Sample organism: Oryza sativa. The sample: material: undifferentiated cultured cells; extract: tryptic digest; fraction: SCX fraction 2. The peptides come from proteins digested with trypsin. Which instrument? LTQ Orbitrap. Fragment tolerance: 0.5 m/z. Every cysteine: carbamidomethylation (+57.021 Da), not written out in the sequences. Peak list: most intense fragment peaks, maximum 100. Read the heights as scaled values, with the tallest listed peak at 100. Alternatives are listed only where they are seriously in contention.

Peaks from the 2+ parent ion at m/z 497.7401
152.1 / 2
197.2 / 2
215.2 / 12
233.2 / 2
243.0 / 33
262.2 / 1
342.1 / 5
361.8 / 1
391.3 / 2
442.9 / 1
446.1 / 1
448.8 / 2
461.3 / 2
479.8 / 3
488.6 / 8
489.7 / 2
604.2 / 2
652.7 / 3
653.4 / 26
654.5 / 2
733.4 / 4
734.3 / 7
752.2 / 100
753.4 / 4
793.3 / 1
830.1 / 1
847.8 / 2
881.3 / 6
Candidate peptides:
- LEVFDEDK, confident
Molecular formula: C44H67N9O17; Calculated mass: 993.4655 Da; Precursor mass error: +0.2 ppm; Matched intensity: 89%; Bonds covered: 5 of 7; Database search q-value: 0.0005; Protein match: Chitinase III-like protein (Os07g0500300, Q0D691); Protein's organism: Oryza sativa; Neutral mass: 993.466 Da; Order not shown by the fragments: F4-D5, D7-K8
Identified fragments: 215.2 a2, 243.0 b2, 262.2 y2, 342.1 b3, 391.3 y3, 488.6 precursor-18^2, 653.4 y5, 654.5 y5 M+1, 733.4 b6, 734.3 y6-18, 752.2 y6, 753.4 y6 M+1, 881.3 y7